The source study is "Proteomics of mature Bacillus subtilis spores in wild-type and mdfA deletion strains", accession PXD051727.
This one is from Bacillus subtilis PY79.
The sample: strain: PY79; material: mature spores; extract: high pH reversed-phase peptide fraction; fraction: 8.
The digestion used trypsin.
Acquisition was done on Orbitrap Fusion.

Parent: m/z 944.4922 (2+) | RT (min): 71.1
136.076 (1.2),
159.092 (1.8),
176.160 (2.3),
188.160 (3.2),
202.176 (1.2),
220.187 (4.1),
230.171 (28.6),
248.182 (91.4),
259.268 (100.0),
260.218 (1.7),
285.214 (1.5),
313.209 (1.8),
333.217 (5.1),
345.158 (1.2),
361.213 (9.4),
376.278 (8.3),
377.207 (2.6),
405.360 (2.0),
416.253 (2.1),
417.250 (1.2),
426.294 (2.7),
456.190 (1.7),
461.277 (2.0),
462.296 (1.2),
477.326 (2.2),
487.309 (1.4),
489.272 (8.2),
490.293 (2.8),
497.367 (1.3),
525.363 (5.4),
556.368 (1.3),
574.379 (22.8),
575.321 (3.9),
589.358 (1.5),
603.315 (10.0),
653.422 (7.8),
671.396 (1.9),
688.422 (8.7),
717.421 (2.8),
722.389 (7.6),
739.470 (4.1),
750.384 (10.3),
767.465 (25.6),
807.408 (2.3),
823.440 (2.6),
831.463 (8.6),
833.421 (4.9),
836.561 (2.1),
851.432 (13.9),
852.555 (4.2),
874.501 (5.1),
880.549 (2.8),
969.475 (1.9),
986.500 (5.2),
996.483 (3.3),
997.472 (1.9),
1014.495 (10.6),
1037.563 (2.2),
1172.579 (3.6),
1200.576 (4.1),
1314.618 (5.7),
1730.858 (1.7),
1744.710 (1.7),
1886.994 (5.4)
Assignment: (+229.16)-MQNFTYWNPTK(+229.16)
Confidence in the match: firm, 99%
Elemental formula: C82[13C]8H132N18[15N]2O22S
Calculated mass: 1886.9755 Da
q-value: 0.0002
Protein match: Probable NADH-dependent butanol dehydrogenase 1 (yugJ, O05239)
Taxon: Bacillus subtilis
Measured neutral mass: 1886.970 Da
Order taken from the database: none
Peaks accounted for: 230.171 -> intact tag, 574.379 -> y3, 851.432 -> b5, 1014.495 -> b6, 750.384 -> b4, 603.315 -> b3, 361.213 -> b1, 688.422 -> y4, 376.278 -> y1, 489.272 -> b2, 722.389 -> a4, 1314.618 -> b8, 986.500 -> a6, 874.501 -> y5, 333.217 -> a1, 833.421 -> b5-18, 1200.576 -> b7, 575.321 -> a3, 1172.579 -> a7, 996.483 -> b6-18, 823.440 -> a5, 477.326 -> y2, 1037.563 -> y6, 461.277 -> a2, 997.472 -> b6-17, 671.396 -> y4-17, 159.092 -> imm(W), 556.368 -> y3-18, 136.076 -> imm(Y)